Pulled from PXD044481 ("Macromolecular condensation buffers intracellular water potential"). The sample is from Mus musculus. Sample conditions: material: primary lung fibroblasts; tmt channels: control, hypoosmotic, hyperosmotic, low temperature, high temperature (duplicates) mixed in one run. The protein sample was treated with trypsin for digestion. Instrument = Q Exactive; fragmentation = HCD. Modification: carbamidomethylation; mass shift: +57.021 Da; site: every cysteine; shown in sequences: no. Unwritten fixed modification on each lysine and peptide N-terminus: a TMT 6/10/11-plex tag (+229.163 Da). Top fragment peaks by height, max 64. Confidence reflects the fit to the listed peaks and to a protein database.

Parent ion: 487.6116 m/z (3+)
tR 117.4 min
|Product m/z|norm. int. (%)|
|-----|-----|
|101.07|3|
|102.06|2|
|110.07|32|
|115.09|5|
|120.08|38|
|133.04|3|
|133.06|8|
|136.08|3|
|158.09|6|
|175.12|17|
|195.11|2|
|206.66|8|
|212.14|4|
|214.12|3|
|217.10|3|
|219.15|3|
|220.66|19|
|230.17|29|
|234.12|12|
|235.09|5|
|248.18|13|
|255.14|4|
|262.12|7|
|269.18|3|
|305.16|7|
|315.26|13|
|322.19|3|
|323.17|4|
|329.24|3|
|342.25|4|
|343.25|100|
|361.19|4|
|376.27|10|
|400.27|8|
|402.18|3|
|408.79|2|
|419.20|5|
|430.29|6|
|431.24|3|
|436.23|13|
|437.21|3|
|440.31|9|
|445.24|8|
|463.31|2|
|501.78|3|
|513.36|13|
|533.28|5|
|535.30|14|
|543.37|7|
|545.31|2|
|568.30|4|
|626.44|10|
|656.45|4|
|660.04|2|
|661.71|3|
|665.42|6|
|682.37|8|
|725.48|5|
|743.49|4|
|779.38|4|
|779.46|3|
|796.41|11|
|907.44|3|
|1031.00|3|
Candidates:
  LPPQNFVNFR | 99%
Mods: only the fixed ones | Molecular formula: C66[13C]4H106N17[15N]O16 | Monoisotopic mass: 1459.8139 Da | Precursor error: -0.6 ppm | Backbone bonds with an ion: 8 of 9 | Protein match: Rho GTPase-activating protein 17 (Arhgap17, Q3UIA2) | Location: 367-376 | Residues the ladder does not order: P3-Q4
Fragment ions:
- 101.07: immonium Q
- 120.08: immonium F
- 158.09: y1-NH3
- 175.12: y1
- 195.11: int(PP)
- 214.12: int(VN)
- 230.17: intact tag
- 234.12: int(NF-CO)
- 262.12: int(NF)
- 305.16: y2-NH3
- 315.26: a1
- 322.19: y2
- 323.17: int(PPQ)
- 343.25: b1
- 361.19: int(NFV)
- 419.20: y3-NH3
- 436.23: y3
- 440.31: b2
- 535.30: y4
- 665.42: b4
- 682.37: y5
- 779.38: y6-NH3
- 779.46: b5
- 796.41: y6
- 907.44: y7-NH3